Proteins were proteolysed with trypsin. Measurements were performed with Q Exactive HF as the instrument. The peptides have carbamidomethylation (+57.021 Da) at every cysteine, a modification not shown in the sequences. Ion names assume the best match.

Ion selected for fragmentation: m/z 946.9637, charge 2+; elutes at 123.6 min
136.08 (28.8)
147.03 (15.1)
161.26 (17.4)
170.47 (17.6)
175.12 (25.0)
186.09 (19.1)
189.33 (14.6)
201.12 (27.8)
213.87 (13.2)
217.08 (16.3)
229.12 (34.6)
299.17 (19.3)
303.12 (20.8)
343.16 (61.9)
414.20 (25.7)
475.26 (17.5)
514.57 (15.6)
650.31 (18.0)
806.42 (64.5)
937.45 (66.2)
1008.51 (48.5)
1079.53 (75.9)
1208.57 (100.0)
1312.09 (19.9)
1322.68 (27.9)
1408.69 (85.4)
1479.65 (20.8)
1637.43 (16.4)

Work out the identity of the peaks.
175.12 -> y1, 475.26 -> y5, 806.42 -> y8, 937.45 -> y9, 1008.51 -> y10, 1079.53 -> y11, 1208.57 -> y12, 1408.69 -> y14, 229.12 -> b2, 343.16 -> b3, 414.20 -> b4, 201.12 -> a2, 186.09 -> internal NA, 299.17 -> internal LNA

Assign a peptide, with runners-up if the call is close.
DLNAASLEAAMSMIAGTAR (prob. 99%)

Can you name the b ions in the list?
b2, b3 and b4.